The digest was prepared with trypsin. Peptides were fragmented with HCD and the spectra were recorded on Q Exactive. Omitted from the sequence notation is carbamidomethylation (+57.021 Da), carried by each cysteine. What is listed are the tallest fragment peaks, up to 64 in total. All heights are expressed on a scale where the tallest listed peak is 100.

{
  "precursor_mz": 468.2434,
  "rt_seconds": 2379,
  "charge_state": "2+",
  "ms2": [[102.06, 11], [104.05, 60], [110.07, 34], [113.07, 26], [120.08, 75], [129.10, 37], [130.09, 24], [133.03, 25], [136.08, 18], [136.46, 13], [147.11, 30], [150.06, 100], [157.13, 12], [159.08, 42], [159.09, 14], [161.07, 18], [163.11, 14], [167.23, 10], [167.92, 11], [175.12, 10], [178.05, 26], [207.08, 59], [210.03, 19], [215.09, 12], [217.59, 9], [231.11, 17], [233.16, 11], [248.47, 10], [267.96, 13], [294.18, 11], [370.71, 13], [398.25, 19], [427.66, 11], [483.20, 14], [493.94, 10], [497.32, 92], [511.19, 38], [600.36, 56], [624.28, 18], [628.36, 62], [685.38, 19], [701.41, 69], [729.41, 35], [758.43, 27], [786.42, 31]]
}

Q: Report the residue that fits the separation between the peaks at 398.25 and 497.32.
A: Here the gap is 99.07, a match for valine (V) with its residue mass of 99.07.

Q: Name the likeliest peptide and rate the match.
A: {"RIGAVMTGM": "high"}

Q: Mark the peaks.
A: 104.05: imm M; 150.06: y1; 207.08: y2; 398.25: b4; 497.32: b5; 600.36: a6; 628.36: b6; 701.41: a7; 729.41: b7; 786.42: b8

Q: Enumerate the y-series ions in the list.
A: y1 and y2.

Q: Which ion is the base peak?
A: The identity of the m/z 150.06 peak is y1: the last residue (M), charge 1+.